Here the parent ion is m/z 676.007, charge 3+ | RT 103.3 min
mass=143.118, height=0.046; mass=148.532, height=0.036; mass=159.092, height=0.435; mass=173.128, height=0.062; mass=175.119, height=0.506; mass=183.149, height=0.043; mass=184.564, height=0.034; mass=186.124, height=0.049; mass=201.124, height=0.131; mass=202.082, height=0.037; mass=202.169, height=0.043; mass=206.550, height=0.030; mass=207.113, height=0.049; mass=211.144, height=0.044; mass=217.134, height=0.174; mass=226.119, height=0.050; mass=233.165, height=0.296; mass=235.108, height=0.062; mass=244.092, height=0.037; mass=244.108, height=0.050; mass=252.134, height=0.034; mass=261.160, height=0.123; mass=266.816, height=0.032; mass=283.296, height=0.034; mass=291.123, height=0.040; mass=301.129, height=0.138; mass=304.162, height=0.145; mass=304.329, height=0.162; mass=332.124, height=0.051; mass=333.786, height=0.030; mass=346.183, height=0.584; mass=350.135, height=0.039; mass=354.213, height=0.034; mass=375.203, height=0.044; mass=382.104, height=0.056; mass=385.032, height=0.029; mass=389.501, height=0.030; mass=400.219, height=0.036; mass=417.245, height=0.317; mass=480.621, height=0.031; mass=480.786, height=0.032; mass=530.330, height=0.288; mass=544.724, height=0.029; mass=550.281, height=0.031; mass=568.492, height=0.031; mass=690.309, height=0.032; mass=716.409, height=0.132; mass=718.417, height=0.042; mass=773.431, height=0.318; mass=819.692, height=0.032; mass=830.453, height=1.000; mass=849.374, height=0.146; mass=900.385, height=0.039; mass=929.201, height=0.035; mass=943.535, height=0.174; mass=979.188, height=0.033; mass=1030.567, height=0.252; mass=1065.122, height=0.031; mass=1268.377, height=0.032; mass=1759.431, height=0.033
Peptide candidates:
1. LFNSGSQDFSLGGWLLER (prob. 0.99)
Theoretical neutral mass: 2024.9956 Da
Intensity explained: 70%
Cleavages seen: 12 of 17
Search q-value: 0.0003
Annotated peaks:
175.119	y1
304.162	y2
417.245	y3
530.330	y4
716.409	y5
773.431	y6
830.453	y7
943.535	y8
1030.567	y9
261.160	b2
375.203	b3
849.374	b8
400.219	y3-NH3
233.165	a2
173.128	internal SL-CO
201.124	internal SL
202.082	internal NS
207.113	internal FS-CO
235.108	internal FS
244.092	internal QD
244.108	internal GW
301.129	internal GGW
332.124	internal DFS-H2O
350.135	internal DFS
159.092	immonium W

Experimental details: Digestion was done with trypsin. Measurements were performed with Q Exactive as the instrument.